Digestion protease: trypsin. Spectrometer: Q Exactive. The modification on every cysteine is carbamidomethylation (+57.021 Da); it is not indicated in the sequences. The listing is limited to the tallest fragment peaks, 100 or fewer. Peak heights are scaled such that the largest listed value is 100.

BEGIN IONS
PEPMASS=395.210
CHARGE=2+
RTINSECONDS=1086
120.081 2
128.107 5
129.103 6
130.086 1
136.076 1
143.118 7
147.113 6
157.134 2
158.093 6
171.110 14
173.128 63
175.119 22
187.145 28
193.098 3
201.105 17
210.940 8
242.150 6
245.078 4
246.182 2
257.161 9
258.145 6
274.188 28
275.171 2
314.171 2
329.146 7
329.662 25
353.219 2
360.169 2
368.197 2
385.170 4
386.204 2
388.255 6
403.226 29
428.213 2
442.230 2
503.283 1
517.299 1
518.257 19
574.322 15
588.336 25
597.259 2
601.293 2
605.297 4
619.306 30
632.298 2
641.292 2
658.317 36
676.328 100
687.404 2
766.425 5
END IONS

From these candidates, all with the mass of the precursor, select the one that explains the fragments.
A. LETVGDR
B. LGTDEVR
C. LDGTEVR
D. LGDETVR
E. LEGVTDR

The answer is LGTDEVR, option B. The b and y ion matches total 2 for A, 7 for B, 4 for C, 5 for D and 2 for E.

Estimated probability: 99%
Peak identities: a2 at 143.118, y1-NH3 at 158.093, b2 at 171.110, y1 at 175.119, internal DE at 245.078, y2-NH3 at 257.161, y2 at 274.188, y6-H2O^2+ at 329.662, precursor-H2O^2+ at 386.204, y3 at 403.226, y4 at 518.257, y5-H2O at 601.293, y5 at 619.306, y6-H2O at 658.317, y6 at 676.328
Probable co-eluting peptide: TVAELQK, 2+, precursor 394.73. Ions: y1 at 147.113, y2 at 275.171, y3 at 388.255, y4 at 517.299, y5 at 588.336, y6 at 687.404